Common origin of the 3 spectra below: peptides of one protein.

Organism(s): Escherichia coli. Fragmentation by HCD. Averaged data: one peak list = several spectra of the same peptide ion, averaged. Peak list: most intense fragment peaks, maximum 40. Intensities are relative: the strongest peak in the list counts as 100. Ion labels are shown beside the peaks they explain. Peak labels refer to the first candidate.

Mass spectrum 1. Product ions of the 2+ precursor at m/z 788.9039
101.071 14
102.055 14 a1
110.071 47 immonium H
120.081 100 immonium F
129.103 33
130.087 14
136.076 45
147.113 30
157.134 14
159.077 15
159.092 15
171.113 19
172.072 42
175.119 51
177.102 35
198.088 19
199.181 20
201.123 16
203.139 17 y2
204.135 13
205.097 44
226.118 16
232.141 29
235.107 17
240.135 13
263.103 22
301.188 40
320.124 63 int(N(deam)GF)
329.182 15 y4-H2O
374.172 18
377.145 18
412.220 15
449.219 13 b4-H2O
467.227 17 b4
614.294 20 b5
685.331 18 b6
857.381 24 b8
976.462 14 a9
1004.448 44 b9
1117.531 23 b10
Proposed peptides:
1. ELSHFAN(deam)GFLIGSAL (confident, 99%)

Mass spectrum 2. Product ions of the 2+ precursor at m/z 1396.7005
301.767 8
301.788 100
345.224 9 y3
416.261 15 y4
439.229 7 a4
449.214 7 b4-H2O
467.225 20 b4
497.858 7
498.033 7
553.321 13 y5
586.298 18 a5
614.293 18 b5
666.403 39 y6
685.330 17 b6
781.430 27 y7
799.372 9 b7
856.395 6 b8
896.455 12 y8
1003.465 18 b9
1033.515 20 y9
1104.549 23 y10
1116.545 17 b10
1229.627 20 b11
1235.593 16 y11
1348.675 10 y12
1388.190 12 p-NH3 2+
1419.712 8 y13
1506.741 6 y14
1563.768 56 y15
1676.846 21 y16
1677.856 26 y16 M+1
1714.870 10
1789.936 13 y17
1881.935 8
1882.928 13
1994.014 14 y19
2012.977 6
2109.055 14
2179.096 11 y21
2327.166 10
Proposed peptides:
1. ELSHFANGFLIGSALMAHDDLHAAVR (confident, 99%)

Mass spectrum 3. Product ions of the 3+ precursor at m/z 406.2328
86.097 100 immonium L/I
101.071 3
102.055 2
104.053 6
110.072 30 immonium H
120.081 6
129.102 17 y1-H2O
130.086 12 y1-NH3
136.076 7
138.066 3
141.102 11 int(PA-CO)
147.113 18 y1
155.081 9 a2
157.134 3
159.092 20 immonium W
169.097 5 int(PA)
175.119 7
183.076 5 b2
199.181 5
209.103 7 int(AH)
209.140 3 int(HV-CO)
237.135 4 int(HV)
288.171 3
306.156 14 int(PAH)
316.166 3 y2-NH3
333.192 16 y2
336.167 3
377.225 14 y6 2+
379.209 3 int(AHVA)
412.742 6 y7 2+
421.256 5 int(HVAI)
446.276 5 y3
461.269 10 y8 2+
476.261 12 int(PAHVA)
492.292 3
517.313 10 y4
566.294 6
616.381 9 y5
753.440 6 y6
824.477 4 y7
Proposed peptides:
1. E(pyro)ALPAHVAIWK (confident, 99%)

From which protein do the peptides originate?
Tryptophan biosynthesis protein TrpCF (trpC, P00909).

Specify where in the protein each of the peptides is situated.
ELSHFANGFLIGSAL (226-240), ELSHFANGFLIGSALMAHDDLHAAVR (226-251), EALPAHVAIWK (348-358).

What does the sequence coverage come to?
Residue count: 37 covered of 453 total (8%).